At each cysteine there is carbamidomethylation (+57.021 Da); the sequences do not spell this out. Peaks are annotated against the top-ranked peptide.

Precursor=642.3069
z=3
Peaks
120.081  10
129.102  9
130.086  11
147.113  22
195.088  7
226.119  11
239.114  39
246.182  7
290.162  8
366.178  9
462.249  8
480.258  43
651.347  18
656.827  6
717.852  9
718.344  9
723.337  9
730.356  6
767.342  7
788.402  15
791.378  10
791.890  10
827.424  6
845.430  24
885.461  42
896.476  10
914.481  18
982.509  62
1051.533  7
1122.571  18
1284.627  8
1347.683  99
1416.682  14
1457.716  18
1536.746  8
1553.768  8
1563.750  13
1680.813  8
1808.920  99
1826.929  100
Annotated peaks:
1347.683,y13-H3PO4
982.509,y9
480.258,b4
885.461,y8
239.114,b2
845.430,b8-H3PO4
147.113,y1
1122.571,y11-H3PO4
651.347,y6
788.402,y7
226.119,int. QP
130.086,y1-NH3
120.081,F immonium
791.378,b15-H3PO4^2
129.102,y1-H2O
717.852,b14-H3PO4^2
723.337,y13^2
1680.813,b16-H3PO4
462.249,b4-H2O
246.182,y2
1051.533,y10-H3PO4
Best candidate: HTLQPQAS(ph)PPHSGNFVK (confidence 0.98)
Residues whose order the peaks leave open: H1-T2, L3-Q4, P5-S8, S12-F15

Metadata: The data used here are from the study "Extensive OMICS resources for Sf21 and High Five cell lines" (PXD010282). Species in the dataset: Spodoptera frugiperda and Trichoplusia ni. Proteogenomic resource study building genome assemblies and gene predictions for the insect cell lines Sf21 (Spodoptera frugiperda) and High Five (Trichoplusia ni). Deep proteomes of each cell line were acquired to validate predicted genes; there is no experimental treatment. Digestion: trypsin. The software merged each recognised isotope cluster into one peak at charge 1.